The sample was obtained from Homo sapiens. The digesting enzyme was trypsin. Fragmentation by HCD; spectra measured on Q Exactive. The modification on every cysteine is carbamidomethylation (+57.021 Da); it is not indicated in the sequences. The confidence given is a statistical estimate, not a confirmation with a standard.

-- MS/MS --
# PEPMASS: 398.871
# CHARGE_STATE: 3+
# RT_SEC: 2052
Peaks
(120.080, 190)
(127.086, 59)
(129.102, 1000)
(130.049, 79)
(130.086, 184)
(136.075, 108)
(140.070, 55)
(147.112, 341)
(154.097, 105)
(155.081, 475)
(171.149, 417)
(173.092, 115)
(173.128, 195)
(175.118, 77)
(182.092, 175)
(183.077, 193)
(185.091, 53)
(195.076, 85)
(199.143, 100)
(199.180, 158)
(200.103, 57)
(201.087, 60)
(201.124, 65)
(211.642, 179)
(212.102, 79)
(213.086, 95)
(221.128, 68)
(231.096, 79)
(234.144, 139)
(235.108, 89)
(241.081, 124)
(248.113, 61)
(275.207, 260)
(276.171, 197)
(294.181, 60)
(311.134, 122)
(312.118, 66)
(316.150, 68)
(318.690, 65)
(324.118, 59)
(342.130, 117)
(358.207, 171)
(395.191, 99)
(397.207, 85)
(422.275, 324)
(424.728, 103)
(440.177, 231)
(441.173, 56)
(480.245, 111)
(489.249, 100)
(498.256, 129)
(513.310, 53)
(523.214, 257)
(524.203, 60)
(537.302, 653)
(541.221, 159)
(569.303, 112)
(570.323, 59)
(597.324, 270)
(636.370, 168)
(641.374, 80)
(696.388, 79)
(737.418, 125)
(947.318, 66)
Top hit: QAEETVDFKK
Confidence in the match: confident
Chemical formula: C52H83N13O19 | Monoisotopic mass: 1193.5928 Da | Intensity explained: 50% | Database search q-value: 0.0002 | Source protein: Nucleolar MIF4G domain-containing protein 1 (NOM1, Q5C9Z4) | Position in protein: 345-354 | Order taken from the database: Q1-A2
Ions assigned: y1+ (147.11), y2+ (275.21), y3+ (422.28), y3++ (211.64), y4+ (537.30), y5+ (636.37), y5++ (318.69), y6+ (737.42), y8++ (498.26), b2+ (200.10), y1-H2O+ (129.10), y1-NH3+ (130.09), y7-H2O++ (424.73), y8-H2O++ (489.25), b2-H2O+ (182.09), b2-NH3+ (183.08), b3-H2O+ (311.13), b3-NH3+ (312.12), b4-H2O+ (440.18), b5-H2O+ (541.22), int(TVD) (316.15), imm. F (120.08)